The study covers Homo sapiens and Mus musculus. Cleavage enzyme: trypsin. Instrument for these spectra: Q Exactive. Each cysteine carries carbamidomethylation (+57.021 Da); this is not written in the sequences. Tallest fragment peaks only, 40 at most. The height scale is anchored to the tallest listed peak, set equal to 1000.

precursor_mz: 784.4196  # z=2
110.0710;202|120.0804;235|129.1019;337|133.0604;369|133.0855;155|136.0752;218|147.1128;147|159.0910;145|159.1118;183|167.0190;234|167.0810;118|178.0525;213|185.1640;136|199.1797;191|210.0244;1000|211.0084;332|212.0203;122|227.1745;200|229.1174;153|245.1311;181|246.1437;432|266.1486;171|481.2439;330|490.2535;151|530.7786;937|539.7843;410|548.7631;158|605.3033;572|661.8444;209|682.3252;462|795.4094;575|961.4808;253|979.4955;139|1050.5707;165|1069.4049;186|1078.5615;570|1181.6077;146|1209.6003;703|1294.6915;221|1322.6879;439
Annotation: y1 +N = 133.0604, y2 +L = 246.1437, b7 = 682.3252, b8 +L = 795.4094, b10 +PS = 979.4955, b10²⁺ = 490.2535, b11 +V = 1078.5615, b11²⁺ = 539.7843, b12 +M = 1209.6003, b12²⁺ = 605.3033, b13 +L = 1322.6879, b13²⁺ = 661.8444, y2-NH3 = 229.1174, b10-H2O = 961.4808, b10-H2O²⁺ = 481.2439, b11-H2O²⁺ = 530.7786, a11 = 1050.5707, a12 = 1181.6077, a13 = 1294.6915, int(LL-CO) = 199.1797, int(LL) = 227.1745, int(ML) = 245.1311
Sequences that fit:
* GRPNAADLPSVMLLN [high, 99%]
Elemental formula: C67H114N20O21S
Calculated monoisotopic mass: 1566.8188 Da
Share of listed intensity explained: 65%
From protein: Clustered mitochondria protein homolog (Cluh, A0A0R4J140)
Location: 28-42
Species: Mus musculus
Measured neutral mass: 1566.825 Da
Termini: one end was not made by the enzyme
Order taken from the database: G1-D7, P9-S10